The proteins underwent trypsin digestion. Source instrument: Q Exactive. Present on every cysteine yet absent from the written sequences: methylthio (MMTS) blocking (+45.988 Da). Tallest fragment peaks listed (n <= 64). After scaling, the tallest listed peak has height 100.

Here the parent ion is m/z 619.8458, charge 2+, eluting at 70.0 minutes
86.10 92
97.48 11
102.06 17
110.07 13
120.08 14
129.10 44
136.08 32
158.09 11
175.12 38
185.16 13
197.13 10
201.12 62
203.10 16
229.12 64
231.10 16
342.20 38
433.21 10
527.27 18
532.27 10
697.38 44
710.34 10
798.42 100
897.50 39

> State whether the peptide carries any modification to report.
No, nothing to report.

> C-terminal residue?
R, that is, arginine.

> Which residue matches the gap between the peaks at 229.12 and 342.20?
The residue mass of leucine or isoleucine (L/I) is 113.08, which matches the gap of 113.08.

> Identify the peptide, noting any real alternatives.
DILVTGISHQR - confident, 99%

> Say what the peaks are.
y1 = 175.12; y4 = 527.27; y6 = 697.38; y7 = 798.42; y8 = 897.50; b2 = 229.12; b3 = 342.20; y1-NH3 = 158.09; a2 = 201.12; imm. L/I = 86.10; imm. H = 110.07

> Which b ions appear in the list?
b2 and b3.

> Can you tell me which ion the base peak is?
At m/z 798.42: y7, corresponding to the last 7 residues (TGISHQR), charge 1+.

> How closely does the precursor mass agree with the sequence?
Calculation gives m/z 619.8462, hence an error of -0.7 ppm.

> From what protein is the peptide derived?
THO complex subunit 2 (THO2, P53552), residues 992 to 1002.